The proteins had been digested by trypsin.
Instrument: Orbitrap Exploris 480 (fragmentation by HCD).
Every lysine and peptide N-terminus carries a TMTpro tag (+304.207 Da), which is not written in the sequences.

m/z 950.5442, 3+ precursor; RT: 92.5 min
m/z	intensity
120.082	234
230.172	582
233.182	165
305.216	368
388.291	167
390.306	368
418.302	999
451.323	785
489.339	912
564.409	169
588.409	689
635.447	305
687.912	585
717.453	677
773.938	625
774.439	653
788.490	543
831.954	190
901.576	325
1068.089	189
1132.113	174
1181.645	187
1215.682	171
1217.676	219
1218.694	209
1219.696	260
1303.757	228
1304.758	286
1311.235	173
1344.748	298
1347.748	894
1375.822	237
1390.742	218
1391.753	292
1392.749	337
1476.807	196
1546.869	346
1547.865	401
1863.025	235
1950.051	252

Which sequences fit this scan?
LAVEALSSLDGDLSGRYYALK, almost certain, 99%

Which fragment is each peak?
b1 at 418.302, b2 at 489.339, y1 at 451.323, b3 at 588.409, b4 at 717.453, y11++ isotope at 774.439, y11++ at 773.938, y9++ at 687.912, b5 at 788.490, y11 isotope at 1547.865, cleaved tag at 305.216, a1 at 390.306, y11 at 1546.869, b6 at 901.576, y3 at 635.447, b10 isotope at 1304.758, b10 at 1303.757, y2 at 564.409

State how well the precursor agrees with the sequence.
theoretical_mz=950.5350; error=+9.7 ppm.

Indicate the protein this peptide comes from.
Creatine kinase B-type (Ckb, Q04447), residues 157 to 177.

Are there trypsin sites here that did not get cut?
Yes: after R16 (1 in all).